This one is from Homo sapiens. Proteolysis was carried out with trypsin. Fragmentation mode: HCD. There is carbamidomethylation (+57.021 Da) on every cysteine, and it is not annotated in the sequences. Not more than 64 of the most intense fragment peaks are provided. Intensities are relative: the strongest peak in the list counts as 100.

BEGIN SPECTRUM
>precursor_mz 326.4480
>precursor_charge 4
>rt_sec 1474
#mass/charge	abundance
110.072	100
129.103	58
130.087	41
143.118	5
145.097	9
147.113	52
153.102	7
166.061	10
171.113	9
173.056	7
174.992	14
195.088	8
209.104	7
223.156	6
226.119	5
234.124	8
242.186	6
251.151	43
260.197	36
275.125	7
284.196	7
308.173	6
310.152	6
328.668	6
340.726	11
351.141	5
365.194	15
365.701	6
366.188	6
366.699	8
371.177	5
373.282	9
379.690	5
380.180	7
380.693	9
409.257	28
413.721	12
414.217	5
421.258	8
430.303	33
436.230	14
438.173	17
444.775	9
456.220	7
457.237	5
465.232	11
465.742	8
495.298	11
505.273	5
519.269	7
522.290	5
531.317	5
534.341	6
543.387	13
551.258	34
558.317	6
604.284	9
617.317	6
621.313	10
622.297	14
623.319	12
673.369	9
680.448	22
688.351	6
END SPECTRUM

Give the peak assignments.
{"immonium H": 110.072, "y1-H2O": 129.103, "y1": 147.113, "int. HL": 251.151, "y1-NH3": 130.087, "y2": 260.197, "y4": 430.303, "y7++": 409.257, "y6": 680.448, "y5": 543.387, "y6++": 340.726, "y9++": 495.298, "y8++": 444.775, "b7++": 380.693, "y3": 373.282, "int. LG": 171.113, "int. HLGL": 421.258, "int. HH": 275.125, "int. LGL": 284.196, "int. AH": 209.104, "y2-H2O": 242.186, "int. HL-CO": 223.156, "int. HLG": 308.173, "int. TAH": 310.152, "int. LG-CO": 143.118, "b2-NH3": 226.119, "b10++": 522.290, "b9-NH3++": 457.237}

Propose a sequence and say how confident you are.
NKATAHHLGLLK
Chance of being right: 0.99

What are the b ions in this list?
b7 and b10.